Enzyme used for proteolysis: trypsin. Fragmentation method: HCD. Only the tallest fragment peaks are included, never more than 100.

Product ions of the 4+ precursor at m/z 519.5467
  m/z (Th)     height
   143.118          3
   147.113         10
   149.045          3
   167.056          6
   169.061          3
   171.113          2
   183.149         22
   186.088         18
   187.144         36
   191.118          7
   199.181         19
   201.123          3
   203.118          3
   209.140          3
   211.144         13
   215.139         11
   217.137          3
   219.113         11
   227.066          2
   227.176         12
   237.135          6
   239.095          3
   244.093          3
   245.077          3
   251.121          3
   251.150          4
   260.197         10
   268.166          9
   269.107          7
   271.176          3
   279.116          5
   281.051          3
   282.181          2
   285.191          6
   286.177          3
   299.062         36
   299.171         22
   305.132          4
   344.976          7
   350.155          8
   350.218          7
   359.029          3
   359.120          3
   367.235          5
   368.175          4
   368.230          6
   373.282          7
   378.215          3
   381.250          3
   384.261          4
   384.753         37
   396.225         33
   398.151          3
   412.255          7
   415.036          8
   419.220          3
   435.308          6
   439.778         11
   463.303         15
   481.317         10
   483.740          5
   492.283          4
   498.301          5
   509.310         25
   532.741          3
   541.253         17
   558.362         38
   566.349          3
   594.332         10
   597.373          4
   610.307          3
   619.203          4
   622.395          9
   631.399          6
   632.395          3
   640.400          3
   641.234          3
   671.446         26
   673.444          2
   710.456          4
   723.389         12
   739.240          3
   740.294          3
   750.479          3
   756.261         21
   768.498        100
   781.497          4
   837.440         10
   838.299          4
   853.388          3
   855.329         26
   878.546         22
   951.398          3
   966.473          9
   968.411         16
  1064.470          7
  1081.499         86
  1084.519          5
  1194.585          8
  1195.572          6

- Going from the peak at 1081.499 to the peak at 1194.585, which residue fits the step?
  Observed 113.086, residue mass 113.084, matched to leucine or isoleucine (L/I).

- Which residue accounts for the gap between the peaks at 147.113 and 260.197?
  The two peaks differ by 113.084; this matches leucine or isoleucine (L/I), residue mass 113.084.

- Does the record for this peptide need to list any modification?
  No reportable modification.

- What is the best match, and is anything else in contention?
  ILVHMENEDILPLGQILK
How sure: confident

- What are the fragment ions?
  int. LG-CO (143.118), y1 (147.113), int. LG (171.113), int. LP-CO (183.149), int. GQ (186.088), y3++ (187.144), a2 (199.181), int. VH-CO (209.140), int. LP (211.144), int. ED-H2O (227.066), b2 (227.176), int. VH (237.135), int. EN (244.093), int. ED (245.077), y2 (260.197), int. PLG (268.166), int. HM (269.107), int. LGQ (299.171), int. LVH (350.218), int. NED (359.120), int. VHM (368.175), y3 (373.282), int. LPLG (381.250), y7++ (384.753), int. PLGQ (396.225), int. HME (398.151), int. LGQI (412.255), b7++ (419.220), a4 (435.308), b4 (463.303), b8++ (483.740), int. PLGQI (509.310), b9-NH3++ (532.741), b9++ (541.253), y5 (558.362), int. PLGQIL (622.395), y6 (671.446), b6 (723.389), y7 (768.498), b8 (966.473), b9-NH3 (1064.470), b9 (1081.499), b10 (1194.585)